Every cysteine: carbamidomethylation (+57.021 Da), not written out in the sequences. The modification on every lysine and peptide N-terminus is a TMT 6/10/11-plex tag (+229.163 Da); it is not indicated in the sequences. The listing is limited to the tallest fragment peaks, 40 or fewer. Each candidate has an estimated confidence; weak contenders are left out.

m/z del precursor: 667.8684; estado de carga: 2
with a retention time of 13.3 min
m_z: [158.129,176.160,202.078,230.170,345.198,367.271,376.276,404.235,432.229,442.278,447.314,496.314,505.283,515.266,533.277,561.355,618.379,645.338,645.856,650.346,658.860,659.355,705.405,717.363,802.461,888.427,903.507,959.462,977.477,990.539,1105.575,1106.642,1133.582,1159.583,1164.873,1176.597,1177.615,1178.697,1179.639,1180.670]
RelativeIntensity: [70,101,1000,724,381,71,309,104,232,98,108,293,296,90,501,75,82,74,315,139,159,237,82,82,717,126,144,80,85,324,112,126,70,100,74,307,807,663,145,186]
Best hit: DSTPSGNAK (prob. 0.99)
Mods: only the fixed ones | Theoretical neutral mass: 1333.7243 Da | Precursor error: -1.6 ppm | Matched intensity: 50% | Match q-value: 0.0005 | Order not fixed by the main ion series: none
Peak identities: 230.170 -> cleaved tag, 345.198 -> b1, 376.276 -> y1, 404.235 -> a2, 432.229 -> b2, 447.314 -> y2, 505.283 -> a3, 515.266 -> b3-H2O, 533.277 -> b3, 561.355 -> y3, 618.379 -> y4, 658.860 -> precursor-H2O++, 659.355 -> precursor-NH3++, 705.405 -> y5, 717.363 -> b5, 802.461 -> y6, 888.427 -> b7, 903.507 -> y7, 959.462 -> b8, 990.539 -> y8

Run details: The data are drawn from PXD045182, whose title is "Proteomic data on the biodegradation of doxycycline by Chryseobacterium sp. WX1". The sample analysed here came from Chryseobacterium sp. P567. Digestion enzyme: trypsin. Mass spectrometer Orbitrap Exploris 480, fragmentation HCD.